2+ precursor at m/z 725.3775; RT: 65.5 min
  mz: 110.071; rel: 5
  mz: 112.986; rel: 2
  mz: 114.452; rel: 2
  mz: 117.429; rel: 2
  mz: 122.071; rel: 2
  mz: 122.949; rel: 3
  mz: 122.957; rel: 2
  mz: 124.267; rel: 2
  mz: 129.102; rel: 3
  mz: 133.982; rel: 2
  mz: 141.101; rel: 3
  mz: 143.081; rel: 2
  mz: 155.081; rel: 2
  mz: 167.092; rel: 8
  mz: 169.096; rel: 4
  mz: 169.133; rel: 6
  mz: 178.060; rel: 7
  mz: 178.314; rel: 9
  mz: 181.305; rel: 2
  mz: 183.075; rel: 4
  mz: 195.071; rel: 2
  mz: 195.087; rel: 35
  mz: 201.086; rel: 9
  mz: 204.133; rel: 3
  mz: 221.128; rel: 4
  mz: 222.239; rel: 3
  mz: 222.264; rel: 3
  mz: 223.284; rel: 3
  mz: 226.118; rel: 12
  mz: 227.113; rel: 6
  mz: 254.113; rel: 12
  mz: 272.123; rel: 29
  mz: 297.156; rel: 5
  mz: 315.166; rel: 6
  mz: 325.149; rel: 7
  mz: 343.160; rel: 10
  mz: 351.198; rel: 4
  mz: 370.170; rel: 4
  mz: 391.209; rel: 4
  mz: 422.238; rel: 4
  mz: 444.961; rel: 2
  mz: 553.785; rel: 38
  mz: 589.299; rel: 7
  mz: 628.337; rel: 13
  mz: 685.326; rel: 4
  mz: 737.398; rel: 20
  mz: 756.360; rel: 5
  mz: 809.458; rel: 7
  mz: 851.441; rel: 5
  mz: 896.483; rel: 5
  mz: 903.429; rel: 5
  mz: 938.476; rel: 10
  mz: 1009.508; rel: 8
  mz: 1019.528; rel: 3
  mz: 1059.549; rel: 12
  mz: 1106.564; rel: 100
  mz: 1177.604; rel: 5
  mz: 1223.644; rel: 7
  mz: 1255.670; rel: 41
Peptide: GHPVYSPLSTAIHA
Confidence: confident, 99%
Other contenders: none
Calculated mass: 1448.7412 Da; Error: -0.5 ppm; Share of listed intensity explained: 30%; Cleavages seen: 7 of 13; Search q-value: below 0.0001; Termini: one end was not made by the enzyme
Fragment assignments:
- 227.113: y(2) +HA
- 809.458: y(8)
- 896.483: y(9) +S
- 1059.549: y(10) +Y
- 1255.670: y(12) +PV
- 628.337: y(12)^2+
- 195.087: b(2) +GH
- 391.209: b(4) +PV
- 851.441: b(8)
- 938.476: b(9) +S
- 1223.644: b(12) +TAI
- 167.092: a(2)
- 110.071: imm(H)

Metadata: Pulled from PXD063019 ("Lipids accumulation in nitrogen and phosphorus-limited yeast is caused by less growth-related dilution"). The study's record names Yarrowia lipolytica and Rhodotorula toruloides. Experimental condition: strain: IFO0880; material: cells; method: label-free data-dependent acquisition, Orbitrap Fusion Lumos. Protein cleavage by trypsin. Peptides were fragmented with HCD.